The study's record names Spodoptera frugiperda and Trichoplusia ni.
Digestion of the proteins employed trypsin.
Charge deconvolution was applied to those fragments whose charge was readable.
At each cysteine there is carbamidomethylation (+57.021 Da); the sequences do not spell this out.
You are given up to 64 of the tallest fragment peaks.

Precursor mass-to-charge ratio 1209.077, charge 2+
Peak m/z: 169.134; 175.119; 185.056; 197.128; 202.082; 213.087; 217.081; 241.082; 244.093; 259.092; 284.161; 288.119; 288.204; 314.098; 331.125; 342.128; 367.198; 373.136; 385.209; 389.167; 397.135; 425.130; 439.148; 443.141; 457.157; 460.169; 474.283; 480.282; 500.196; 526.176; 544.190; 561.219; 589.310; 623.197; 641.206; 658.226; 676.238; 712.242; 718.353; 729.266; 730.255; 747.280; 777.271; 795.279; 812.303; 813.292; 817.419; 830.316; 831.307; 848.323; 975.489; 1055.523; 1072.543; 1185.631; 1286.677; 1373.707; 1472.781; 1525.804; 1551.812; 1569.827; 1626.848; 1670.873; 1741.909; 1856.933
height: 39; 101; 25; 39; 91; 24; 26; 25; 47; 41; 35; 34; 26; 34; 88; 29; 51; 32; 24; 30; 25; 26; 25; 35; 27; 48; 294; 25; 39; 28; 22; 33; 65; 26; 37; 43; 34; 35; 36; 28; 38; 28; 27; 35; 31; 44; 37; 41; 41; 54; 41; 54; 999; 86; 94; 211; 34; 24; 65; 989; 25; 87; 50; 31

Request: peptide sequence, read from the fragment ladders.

The 2+ precursor at m/z 1209.077 corresponds to a neutral mass of 2416.139 Da.

The y series is read from the C-terminus and starts from water plus a proton (19.018):
y1 175.119: +156.101 = R
y2 288.204: +113.085 = L/I
y3 474.283: +186.079 = W
y4 589.310: +115.027 = D
y5 718.353: +129.043 = E
y6 817.419: +99.066 = V
y8 975.489: +158.070 = maybe A + S, or G + T; order not shown
y9 1072.543: +97.054 = P
y10 1185.631: +113.088 = L/I
y11 1286.677: +101.046 = T
y12 1373.707: +87.030 = S
y13 1472.781: +99.074 = V
y14 1569.827: +97.046 = P
y15 1670.873: +101.046 = T
y16 1741.909: +71.036 = A
y17 1856.933: +115.024 = D
The gap from the last y ion to the whole peptide (MH+) is 560.21, which corresponds to a gap, not read here

In the b series, reading runs from the N-terminus and begins at a proton (1.007):
b2 202.082: +201.075 = maybe N + S; order not shown
b3 331.125: +129.043 = E
b4 460.169: +129.044 = E
b5 561.219: +101.050 = T
b6 676.238: +115.019 = D
b7 747.280: +71.042 = A
b8 848.323: +101.043 = T

These steps get as far as {201.075}EETDATPVSTLP{158.070}VEDWLR, leaving the gaps open. I and L are not distinguished.

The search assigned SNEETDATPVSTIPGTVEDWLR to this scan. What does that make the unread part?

Gap 201.075 -> SN (201.075)
Gap 158.070 -> GT (158.069)
The peptide's calculated mass is 2416.139 Da.

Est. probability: 99%
What each peak is: 1072.54 [y9+], 1569.83 [y14+], 474.28 [y3+], 1373.71 [y12+], 175.12 [y1+], 1286.68 [y11+], 202.08 [b2+], 331.13 [b3+], 1670.87 [y15+], 1185.63 [y10+], 589.31 [y4+], 1551.81 [y14-H2O+], 848.32 [b8+], 1055.52 [y9-NH3+], 1741.91 [y16+], 460.17 [b4+], 244.09 [int. NE], 658.23 [b6-H2O+], 975.49 [y8+], 259.09 [int. EE], 830.32 [b8-H2O+], 831.31 [b8-NH3+], 197.13 [int. PV], 169.13 [int. PV-CO], 730.26 [b7-NH3+], 817.42 [y6+], 718.35 [y5+], 443.14 [b4-NH3+], 284.16 [int. PVS], 676.24 [b6+], 314.10 [b3-NH3+], 288.12 [int. TDA], 1472.78 [y13+], 561.22 [b5+], 373.14 [int. NEE], 1856.93 [y17+], 389.17 [int. TDAT], 729.27 [b7-H2O+], 747.28 [b7+], 217.08 [int. TD], 288.20 [y2+], 241.08 [int. EE-H2O], 185.06 [b2-NH3+], 385.21 [int. TPVS], 544.19 [b5-NH3+]